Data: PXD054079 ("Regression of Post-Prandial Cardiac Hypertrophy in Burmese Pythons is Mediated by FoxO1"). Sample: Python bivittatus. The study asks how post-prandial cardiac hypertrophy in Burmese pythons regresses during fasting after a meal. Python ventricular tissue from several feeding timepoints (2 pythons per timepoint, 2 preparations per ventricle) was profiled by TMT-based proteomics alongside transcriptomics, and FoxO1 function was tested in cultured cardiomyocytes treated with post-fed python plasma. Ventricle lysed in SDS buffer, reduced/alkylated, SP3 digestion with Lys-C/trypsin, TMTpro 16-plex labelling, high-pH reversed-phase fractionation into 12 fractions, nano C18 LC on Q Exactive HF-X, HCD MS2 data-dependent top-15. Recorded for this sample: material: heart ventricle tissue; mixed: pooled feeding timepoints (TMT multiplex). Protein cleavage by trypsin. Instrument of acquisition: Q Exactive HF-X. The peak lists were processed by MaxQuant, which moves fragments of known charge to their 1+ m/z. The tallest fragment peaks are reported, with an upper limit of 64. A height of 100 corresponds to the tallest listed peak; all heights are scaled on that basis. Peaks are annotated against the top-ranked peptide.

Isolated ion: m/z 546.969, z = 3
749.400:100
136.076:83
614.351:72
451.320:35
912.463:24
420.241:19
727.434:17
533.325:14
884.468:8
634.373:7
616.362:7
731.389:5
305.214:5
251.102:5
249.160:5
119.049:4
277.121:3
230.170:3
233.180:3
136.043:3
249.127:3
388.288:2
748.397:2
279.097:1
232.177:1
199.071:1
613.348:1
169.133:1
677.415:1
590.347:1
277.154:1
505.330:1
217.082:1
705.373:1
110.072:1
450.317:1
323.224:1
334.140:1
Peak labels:
y1 +K[TMTpro]	451.32
b2 +[TMTpro]-IS	505.33
b3 +E	634.37
b4 +D	749.40
b3-H2O	616.36
b4-H2O	731.39
Imm-H	110.07
tag ion	305.21
Likeliest peptide: [TMTpro]-ISEDSSQHK[TMTpro]
P(correct): 90%
Chemical formula: C57[13C]14H117N15[15N]4O24 | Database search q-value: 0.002 | Protein match: Spectrin beta chain, erythrocytic-like (LOC103067093, A0A9F2WA83) | Position in protein: 1807-1815 | Organism: Python bivittatus | Neutral mass: 1637.885 Da | Stretches of unproven order: I1-S2, S5-H8